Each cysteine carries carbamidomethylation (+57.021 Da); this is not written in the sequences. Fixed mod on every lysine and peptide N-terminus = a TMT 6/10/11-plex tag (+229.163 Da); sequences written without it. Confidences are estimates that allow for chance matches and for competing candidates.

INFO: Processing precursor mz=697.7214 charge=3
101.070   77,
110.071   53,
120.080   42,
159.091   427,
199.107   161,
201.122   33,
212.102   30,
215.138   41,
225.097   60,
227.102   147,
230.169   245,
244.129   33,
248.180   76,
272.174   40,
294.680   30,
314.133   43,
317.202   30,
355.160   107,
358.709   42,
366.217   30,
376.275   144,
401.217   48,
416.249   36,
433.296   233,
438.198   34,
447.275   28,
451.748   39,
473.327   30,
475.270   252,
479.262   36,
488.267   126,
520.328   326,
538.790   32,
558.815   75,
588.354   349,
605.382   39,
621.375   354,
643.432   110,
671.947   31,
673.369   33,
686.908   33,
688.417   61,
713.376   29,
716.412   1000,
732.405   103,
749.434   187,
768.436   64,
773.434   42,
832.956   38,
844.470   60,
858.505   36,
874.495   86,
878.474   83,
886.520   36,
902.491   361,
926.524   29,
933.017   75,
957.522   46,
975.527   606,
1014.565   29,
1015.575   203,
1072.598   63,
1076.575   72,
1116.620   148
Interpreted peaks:
- y(1) +K, 376.275
- y(2) +G, 433.296
- y(3) +S, 520.328
- y(4) +T, 621.375
- y(5) +Q, 749.434
- y(6) +E, 878.474
- y(7) +P, 975.527
- y(7)++, 488.267
- y(8) +T, 1076.575
- y(8)++, 538.790
- y(13)++, 844.470
- b(1) +S, 317.202
- b(3) +SA, 475.270
- b(4) +L, 588.354
- b(5) +Q, 716.412
- b(6) +W, 902.491
- b(7) +L, 1015.575
- b(8) +T, 1116.620
- y(5)-NH3, 732.405
- y(5)-H2O++, 366.217
- y(7)-H2O, 957.522
- y(7)-H2O++, 479.262
- a(3), 447.275
- a(5), 688.417
- a(6), 874.495
- TP internal, 199.107
- LT internal, 215.138
- PE internal, 227.102
- PEQ internal, 355.160
- WLT internal, 401.217
- immonium Q, 101.070
- immonium W, 159.091
- whole tag, 230.169
Top hit: SSALQWLTPEQTSGK, near certain
Elemental formula: C87[13C]8H153N21[15N]2O29 | Share of listed intensity explained: 82% | Backbone bonds with an ion: 14 of 14 | From protein: Leukotriene A(4) hydrolase (LTA4H, A0ABI7XWI5) | Residues: 113-127 | Taxon: Felis catus | Precursor neutral mass: 2090.142 Da | Residues the ladder does not order: none

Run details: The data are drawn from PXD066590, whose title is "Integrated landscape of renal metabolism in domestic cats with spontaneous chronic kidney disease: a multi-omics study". Organism of origin: Felis catus. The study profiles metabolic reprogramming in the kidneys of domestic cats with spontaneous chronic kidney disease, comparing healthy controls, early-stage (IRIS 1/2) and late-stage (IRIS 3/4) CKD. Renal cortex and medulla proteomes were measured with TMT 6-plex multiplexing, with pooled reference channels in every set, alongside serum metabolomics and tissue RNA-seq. Conditions of this sample: material: kidney cortex. For digestion, trypsin was used. MS/MS acquired on Orbitrap Fusion Lumos.